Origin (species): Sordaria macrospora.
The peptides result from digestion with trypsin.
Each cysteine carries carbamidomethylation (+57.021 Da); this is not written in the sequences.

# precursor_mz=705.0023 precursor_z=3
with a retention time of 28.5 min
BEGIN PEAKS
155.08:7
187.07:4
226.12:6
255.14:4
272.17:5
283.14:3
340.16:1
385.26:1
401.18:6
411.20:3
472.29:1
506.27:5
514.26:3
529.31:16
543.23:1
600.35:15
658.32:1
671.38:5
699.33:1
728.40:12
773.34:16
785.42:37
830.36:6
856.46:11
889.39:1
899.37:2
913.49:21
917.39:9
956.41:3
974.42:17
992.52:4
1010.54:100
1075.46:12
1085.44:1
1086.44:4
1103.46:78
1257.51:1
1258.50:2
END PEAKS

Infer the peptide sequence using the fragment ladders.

Precursor: m/z 705.0023; charge: 3+; neutral mass: 2111.985 Da.

Series: y; read from: C-terminus; start: water plus a proton (19.018):
y2 272.17: +253.15 = a gap, perhaps P + R
y3 385.26: +113.09 = L/I
y4 472.29: +87.03 = S
y5 529.31: +57.02 = G
y6 600.35: +71.04 = A
y7 671.38: +71.03 = A
y8 728.40: +57.02 = G
y9 785.42: +57.02 = G
y10 856.46: +71.04 = A
y11 913.49: +57.03 = G
y12 1010.54: +97.05 = P
Gap from the last y ion to MH+: 1102.45 = a gap, left open

b ladder from the N-terminus, baseline proton = 1.007:
b? 401.18: +400.17 = a gap, left open
b? 514.26: +113.08 = L/I
b? 658.32: +144.06 = a gap, perhaps G + S
b? 773.34: +115.02 = D
b? 830.36: +57.02 = G
b? 917.39: +87.03 = S
b? 974.42: +57.03 = G
b? 1103.46: +129.04 = E

So far the sequence reads [400.17 Da]L[144.06 Da]DGSGEPGAGGAAGSL[253.15 Da], with masses in place of the unread parts. Any L could be I.

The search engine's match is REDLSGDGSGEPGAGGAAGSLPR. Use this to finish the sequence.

RED accounts for the 400.17 gap (calc. 400.171).
SG accounts for the 144.06 gap (calc. 144.053).
PR accounts for the 253.15 gap (calc. 253.154).
Calculated mass 2111.983 Da; observed 2111.985 Da.

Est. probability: 99%
Ion assignments: PG internal at 155.08, GE internal at 187.07, PGA internal at 226.12, y(2)-NH3 at 255.14, y(2) at 272.17, PGAG internal at 283.14, PGAGG internal at 340.16, y(3) at 385.26, b(3) at 401.18, PGAGGA internal at 411.20, y(4) at 472.29, b(4) at 514.26, y(5) at 529.31, b(11)-H2O²⁺ at 543.23, y(6) at 600.35, b(6) at 658.32, y(7) at 671.38, parent-NH3³⁺ at 699.33, y(8) at 728.40, b(7) at 773.34, y(9) at 785.42, b(8) at 830.36, y(10) at 856.46, b(9)-H2O at 899.37, y(11) at 913.49, b(9) at 917.39, b(10)-H2O at 956.41, b(10) at 974.42, y(12)-H2O at 992.52, y(12) at 1010.54, a(11) at 1075.46, b(11)-H2O at 1085.44, b(11)-NH3 at 1086.44, b(11) at 1103.46